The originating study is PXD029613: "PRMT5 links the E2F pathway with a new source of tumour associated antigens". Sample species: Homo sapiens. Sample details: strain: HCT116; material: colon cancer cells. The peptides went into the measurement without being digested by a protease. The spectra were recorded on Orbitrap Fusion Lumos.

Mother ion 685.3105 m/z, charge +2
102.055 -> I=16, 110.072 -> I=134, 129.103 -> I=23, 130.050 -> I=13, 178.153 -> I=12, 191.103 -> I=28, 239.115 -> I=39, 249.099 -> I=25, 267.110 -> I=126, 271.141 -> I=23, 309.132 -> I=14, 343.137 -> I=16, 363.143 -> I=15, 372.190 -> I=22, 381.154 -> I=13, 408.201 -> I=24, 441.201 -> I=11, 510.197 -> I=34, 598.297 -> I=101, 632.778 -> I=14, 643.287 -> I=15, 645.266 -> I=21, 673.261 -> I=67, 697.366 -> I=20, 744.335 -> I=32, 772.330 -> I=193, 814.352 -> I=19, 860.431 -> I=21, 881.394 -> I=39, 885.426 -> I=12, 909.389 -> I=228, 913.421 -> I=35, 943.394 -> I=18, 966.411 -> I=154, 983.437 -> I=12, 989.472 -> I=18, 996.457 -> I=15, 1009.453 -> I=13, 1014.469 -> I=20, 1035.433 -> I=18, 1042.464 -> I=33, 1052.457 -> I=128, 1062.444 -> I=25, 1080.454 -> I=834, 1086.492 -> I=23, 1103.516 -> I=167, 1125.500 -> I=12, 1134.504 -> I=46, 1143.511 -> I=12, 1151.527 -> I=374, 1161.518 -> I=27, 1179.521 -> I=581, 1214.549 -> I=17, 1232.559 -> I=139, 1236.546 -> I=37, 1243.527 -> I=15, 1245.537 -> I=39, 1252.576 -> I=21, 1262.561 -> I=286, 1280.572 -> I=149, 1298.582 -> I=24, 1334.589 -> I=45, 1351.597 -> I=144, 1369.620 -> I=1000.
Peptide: HENEYVHGNVTA (prob. 0.99)
Mods: none; Bonds covered: 11 of 11; Precursor neutral mass: 1368.606 Da
Annotation: y2 (191.103) | y6 (598.297) | y7 (697.366) | y8 (860.431) | y9 (989.472) | y10 (1103.516) | y11 (1232.559) | b2 (267.110) | b3 (381.154) | b4 (510.197) | b5 (673.261) | b6 (772.330) | b7 (909.389) | b8 (966.411) | b9 (1080.454) | b10 (1179.521) | b11 (1280.572) | y10-NH3 (1086.492) | y11-H2O (1214.549) | b2-H2O (249.099) | b3-H2O (363.143) | b9-H2O (1062.444) | b10-H2O (1161.518) | b11-H2O (1262.561) | a2 (239.115) | a5 (645.266) | a6 (744.335) | a7 (881.394) | a9 (1052.457) | a10 (1151.527) | a11 (1252.576) | p (1369.620) | internal-GNV (271.141) | internal-HGN (309.132) | internal-GNVT (372.190) | internal-VHGN (408.201) | Imm-E (102.055) | Imm-H (110.072)